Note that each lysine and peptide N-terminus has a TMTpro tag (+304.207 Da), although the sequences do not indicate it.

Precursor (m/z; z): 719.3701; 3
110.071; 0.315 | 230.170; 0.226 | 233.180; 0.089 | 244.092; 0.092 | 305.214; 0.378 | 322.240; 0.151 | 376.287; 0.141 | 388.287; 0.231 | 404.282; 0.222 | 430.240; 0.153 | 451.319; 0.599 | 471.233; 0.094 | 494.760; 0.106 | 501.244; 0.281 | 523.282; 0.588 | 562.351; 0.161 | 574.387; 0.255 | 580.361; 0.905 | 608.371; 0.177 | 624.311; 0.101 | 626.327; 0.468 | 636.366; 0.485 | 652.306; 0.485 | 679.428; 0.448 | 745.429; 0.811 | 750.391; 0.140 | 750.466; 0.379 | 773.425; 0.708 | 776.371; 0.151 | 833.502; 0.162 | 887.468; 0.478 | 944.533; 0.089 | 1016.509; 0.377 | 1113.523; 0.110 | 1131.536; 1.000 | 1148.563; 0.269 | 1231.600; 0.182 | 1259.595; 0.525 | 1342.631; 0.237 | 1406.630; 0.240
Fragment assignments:
m/z 451.319: y1 +K
m/z 580.361: y2 +E
m/z 679.428: y3 +V
m/z 750.466: y4 +A
m/z 523.282: b1 +W[+31.9898]
m/z 636.366: b2 +L
m/z 773.425: b3 +H
m/z 887.468: b4 +N
m/z 1016.509: b5 +E
m/z 1131.536: b6 +D
m/z 1259.595: b7 +Q
m/z 1406.630: b8 +M[+15.9949]
m/z 562.351: y2-H2O
m/z 833.502: y5-CH4SO
m/z 1113.523: b6-H2O
m/z 1342.631: b8-CH4SO
m/z 608.371: a2
m/z 745.429: a3
m/z 1231.600: a7
m/z 244.092: int(NE)
m/z 110.071: H immonium
m/z 305.214: cleaved tag
Candidate peptides:
- W[+31.9898]LHNEDQM[+15.9949]AVEK | 90%
Modified residues: dioxidation on W1 and oxidation on M8
Precursor mass error: +0.9 ppm
Cleavages seen: 11 of 11
From protein: Transaldolase (Taldo1, Q93092)
Position in protein: 296-307
Observed mass: 2155.088 Da

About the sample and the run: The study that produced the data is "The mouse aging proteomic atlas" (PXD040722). The material is from Mus musculus. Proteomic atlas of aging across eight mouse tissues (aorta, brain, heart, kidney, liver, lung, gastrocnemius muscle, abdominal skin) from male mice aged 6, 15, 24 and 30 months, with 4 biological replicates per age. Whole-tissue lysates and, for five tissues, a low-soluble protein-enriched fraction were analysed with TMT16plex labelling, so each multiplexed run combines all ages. Recorded for this sample: strain: C57BL/6J; genotype: wild type; mixed in run: ages 6, 15, 24 and 30 months. The digesting enzyme was trypsin. Mass spectrometer: Orbitrap Fusion Lumos.